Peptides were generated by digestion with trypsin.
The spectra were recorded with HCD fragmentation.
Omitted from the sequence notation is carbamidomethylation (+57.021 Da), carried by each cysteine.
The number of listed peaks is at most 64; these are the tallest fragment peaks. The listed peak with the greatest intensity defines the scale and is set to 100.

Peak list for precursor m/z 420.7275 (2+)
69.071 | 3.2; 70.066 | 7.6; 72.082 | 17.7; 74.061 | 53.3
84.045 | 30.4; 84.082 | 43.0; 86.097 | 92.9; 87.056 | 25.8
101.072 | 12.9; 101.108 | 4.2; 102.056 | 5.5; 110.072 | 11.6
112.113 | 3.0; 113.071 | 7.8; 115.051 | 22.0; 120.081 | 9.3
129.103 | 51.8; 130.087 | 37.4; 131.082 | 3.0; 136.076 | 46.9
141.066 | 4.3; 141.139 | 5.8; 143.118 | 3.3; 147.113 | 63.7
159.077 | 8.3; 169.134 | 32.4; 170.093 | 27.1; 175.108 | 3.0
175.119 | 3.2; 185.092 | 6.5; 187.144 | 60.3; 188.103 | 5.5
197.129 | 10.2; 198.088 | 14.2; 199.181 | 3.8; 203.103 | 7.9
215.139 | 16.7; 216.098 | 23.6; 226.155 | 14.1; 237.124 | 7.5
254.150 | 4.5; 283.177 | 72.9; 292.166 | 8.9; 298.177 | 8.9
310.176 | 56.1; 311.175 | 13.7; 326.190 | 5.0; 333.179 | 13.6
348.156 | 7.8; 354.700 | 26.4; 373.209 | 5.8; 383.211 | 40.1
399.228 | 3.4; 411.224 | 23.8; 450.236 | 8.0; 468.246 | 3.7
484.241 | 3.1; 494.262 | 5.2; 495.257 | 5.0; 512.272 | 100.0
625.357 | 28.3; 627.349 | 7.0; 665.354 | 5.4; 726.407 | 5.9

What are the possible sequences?
GGTITTYK (0.99)

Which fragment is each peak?
- 74.06: imm T
- 84.08: imm K-NH3
- 86.10: imm L/I
- 87.06: a2
- 101.11: imm K
- 115.05: b2
- 129.10: y1-H2O
- 130.09: y1-NH3
- 131.08: int(GT-CO)
- 136.08: imm Y
- 141.07: int(GT-H2O)
- 147.11: y1
- 159.08: int(GT)
- 175.11: int(TT-CO)
- 185.09: int(TT-H2O)
- 187.14: int(TI-CO)
- 188.10: a3
- 197.13: int(TI-H2O)
- 198.09: b3-H2O
- 203.10: int(TT)
- 215.14: int(TI)
- 216.10: b3
- 292.17: y2-H2O
- 310.18: y2
- 311.18: b4-H2O
- 354.70: y6-H2O^2+
- 373.21: int(GTIT)
- 383.21: y7-H2O^2+
- 411.22: y3
- 494.26: y4-H2O
- 512.27: y4
- 625.36: y5
- 726.41: y6

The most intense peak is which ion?
m/z 512.272 is assigned as y4, that is, the last 4 residues (TTYK), charge 1+.

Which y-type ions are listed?
y1, y2, y3, y4, y5 and y6.

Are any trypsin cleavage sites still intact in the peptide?
None were missed.